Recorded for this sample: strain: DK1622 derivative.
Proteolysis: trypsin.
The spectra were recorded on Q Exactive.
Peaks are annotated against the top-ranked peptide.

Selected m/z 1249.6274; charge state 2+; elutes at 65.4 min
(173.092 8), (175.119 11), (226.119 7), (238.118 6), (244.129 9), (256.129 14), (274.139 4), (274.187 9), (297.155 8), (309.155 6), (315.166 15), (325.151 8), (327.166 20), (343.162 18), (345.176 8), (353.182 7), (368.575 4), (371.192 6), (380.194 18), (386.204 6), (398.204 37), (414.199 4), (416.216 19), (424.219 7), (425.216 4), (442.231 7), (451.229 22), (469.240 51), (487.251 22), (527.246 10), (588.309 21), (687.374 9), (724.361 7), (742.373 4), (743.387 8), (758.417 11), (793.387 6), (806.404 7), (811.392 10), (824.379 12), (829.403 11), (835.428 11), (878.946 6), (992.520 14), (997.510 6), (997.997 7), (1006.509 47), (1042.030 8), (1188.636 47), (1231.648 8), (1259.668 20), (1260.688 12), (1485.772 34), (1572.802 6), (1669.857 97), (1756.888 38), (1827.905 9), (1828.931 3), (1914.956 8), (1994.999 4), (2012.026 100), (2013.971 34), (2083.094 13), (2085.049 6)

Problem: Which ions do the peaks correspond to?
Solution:
175.119,y1 +R
274.187,y2 +V
588.309,y5 +GQE
687.374,y6 +V
758.417,y7 +A
992.520,y9 +SF
1188.636,y11 +PV
1259.668,y12 +A
1485.772,y14 +PE
743.387,y14++
1572.802,y15 +S
1669.857,y16 +P
835.428,y16++
1756.888,y17 +S
878.946,y17++
1914.956,y19 +SA
2012.026,y20 +P
1006.509,y20++
1042.030,y21++ +A
173.092,b2 +TA
274.139,b3 +T
345.176,b4 +A
416.216,b5 +A
487.251,b6 +A
742.373,b9 +PSA
829.403,b10 +S
386.204,y3-NH3
1994.999,y20-NH3
997.510,y20-H2O++
997.997,y20-NH3++
256.129,b3-H2O
327.166,b4-H2O
398.204,b5-H2O
469.240,b6-H2O
724.361,b9-H2O
811.392,b10-H2O
226.119,ATA-H2O internal
244.129,ATA internal
315.166,ATAA internal
343.162,PSAS internal
414.199,VGQE internal
527.246,PSASPS internal

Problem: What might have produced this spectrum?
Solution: TATAAAPSASPSPEAPVSFAVGQEVR
Estimated confidence: confident, 99%